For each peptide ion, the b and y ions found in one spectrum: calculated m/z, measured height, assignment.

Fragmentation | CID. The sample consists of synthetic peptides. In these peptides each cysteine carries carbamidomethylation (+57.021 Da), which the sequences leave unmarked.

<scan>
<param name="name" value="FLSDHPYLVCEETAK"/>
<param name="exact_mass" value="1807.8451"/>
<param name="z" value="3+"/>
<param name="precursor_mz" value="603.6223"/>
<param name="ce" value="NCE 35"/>
<productMz>1072.55 973.48 949.47 860.39 836.38 831.40 774.85 737.31 673.82 577.28 536.78 487.24 448.24 418.69 369.16 261.16</productMz>
<abundance>4 9 4 2 9 17 100 32 4 8 8 6 2 6 9 13</abundance>
<ann>"b9" "b8" "y8" "b7" "y7" "y14 2+" "y13 2+" "y6" "y11 2+" "y5" "b9 2+" "b8 2+" "y4" "y7 2+" "y6 2+" "b2"</ann>
</scan>

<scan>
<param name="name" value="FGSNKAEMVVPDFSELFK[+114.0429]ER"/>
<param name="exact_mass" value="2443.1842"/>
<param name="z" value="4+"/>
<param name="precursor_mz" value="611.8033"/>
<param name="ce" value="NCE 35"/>
<productMz>1063.52 964.46 935.49 876.42 865.39 855.93 819.88 806.45 790.41 766.38 755.36 747.37 740.88 734.35 718.36 711.84 693.37 691.34 642.81 585.30 580.79 570.96 546.30 534.27 532.27 527.28 511.77 494.25 482.73 468.25 461.23 433.20 403.73 367.68 347.19 304.16</productMz>
<abundance>6 13 1 2 8 4 4 4 12 11 1 8 22 5 2 2 14 100 1 6 1 3 8 3 25 2 1 11 24 1 23 6 2 1 2 4</abundance>
<ann>"b10" "b9" "y6" "b16 2+" "b8" "y13 2+" "b15 2+" "y5" "y12 2+" "y19 3+" "b14 2+" "y18 3+" "y11 2+" "b7" "y17 3+" "b13 2+" "y4" "y10 2+" "y9 2+" "y8 2+" "b11 2+" "y13 3+" "y3" "b5" "b10 2+" "y12 3+" "y7 2+" "y11 3+" "b9 2+" "y6 2+" "y10 3+" "b8 2+" "y5 2+" "b7 2+" "y4 2+" "y2"</ann>
</scan>

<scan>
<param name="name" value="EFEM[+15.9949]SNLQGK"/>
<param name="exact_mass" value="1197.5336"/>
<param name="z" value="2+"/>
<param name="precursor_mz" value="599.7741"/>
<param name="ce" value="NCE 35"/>
<productMz>1052.44 995.41 922.43 867.36 793.39 754.27 646.35 640.23 559.32 553.20 535.25 461.72 445.28 406.16 397.20 332.19 277.12 204.13</productMz>
<abundance>5 6 31 3 12 2 27 3 28 8 36 100 21 3 3 23 18 26</abundance>
<ann>"b9" "b8" "y8" "b7" "y7" "b6" "y6" "b5" "y5" "b4" "y9 2+" "y8 2+" "y4" "b3" "y7 2+" "y3" "b2" "y2"</ann>
</scan>

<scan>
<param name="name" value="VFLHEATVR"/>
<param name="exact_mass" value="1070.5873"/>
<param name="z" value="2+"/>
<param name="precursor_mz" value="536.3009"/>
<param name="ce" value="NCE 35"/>
<productMz>972.53 897.48 825.46 798.41 712.37 697.37 626.33 575.31 497.29 486.77 446.27 413.23 375.24 360.23 356.69 274.19 247.14 223.64 175.12</productMz>
<abundance>2 4 39 3 67 5 13 53 16 43 27 100 8 5 65 2 27 2 5</abundance>
<ann>"y8" "b8" "y7" "b7" "y6" "b6" "b5" "y5" "b4" "y8 2+" "y4" "y7 2+" "y3" "b3" "y6 2+" "y2" "b2" "y4 2+" "y1"</ann>
</scan>

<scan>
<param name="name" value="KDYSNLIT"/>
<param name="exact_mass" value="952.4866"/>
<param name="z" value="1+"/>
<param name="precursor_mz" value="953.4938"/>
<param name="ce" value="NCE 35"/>
<productMz>834.44 721.35 710.37 608.27 494.22 407.19</productMz>
<abundance>100 25 1 4 2 2</abundance>
<ann>"b7" "b6" "y6" "b5" "b4" "b3"</ann>
</scan>

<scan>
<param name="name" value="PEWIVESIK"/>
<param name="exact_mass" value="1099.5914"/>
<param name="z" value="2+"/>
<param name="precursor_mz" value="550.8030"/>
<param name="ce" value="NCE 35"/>
<productMz>1003.55 874.50 841.41 754.38 688.42 625.33 575.34 526.27 476.27 437.76 413.18 347.23 227.10</productMz>
<abundance>14 100 2 5 30 4 27 9 10 3 18 9 28</abundance>
<ann>"y8" "y7" "b7" "b6" "y6" "b5" "y5" "b4" "y4" "y7 2+" "b3" "y3" "b2"</ann>
</scan>

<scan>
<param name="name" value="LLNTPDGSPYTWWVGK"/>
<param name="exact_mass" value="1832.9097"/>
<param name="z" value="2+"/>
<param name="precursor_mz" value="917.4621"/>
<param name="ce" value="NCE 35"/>
<productMz>1687.81 1630.79 1607.75 1531.72 1493.71 1392.66 1345.64 1295.61 1180.58 1159.56 1123.56 1058.52 1036.53 939.47 895.45 860.92 804.38 798.40 776.41 747.36 711.37 696.83 675.36 654.35 590.79 539.32 518.77 489.28 442.27 341.22 303.20</productMz>
<abundance>1 5 4 5 5 100 9 6 16 4 6 3 40 2 15 8 16 11 13 12 2 22 16 6 2 4 1 31 24 5 7</abundance>
<ann>"b15" "b14" "y14" "b13" "y13" "y12" "b12" "y11" "y10" "b11" "y9" "b10" "y8" "y7" "b9" "y15 2+" "y14 2+" "b8" "y6" "y13 2+" "b7" "y12 2+" "y5" "b6" "y10 2+" "b5" "y8 2+" "y4" "b4" "b3" "y3"</ann>
</scan>

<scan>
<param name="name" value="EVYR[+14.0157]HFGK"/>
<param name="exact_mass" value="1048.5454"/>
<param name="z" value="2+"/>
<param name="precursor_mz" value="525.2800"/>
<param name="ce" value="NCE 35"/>
<productMz>920.51 903.45 846.43 821.44 699.36 658.38 562.30 488.26 460.76 452.23 423.72 411.22 392.18 351.20 350.18 329.69 229.12 204.13</productMz>
<abundance>1 39 50 26 59 9 13 22 100 72 19 24 2 40 3 2 5 20</abundance>
<ann>"y7" "b7" "b6" "y6" "b5" "y5" "b4" "y4" "y7 2+" "b7 2+" "b6 2+" "y6 2+" "b3" "y3" "b5 2+" "y5 2+" "b2" "y2"</ann>
</scan>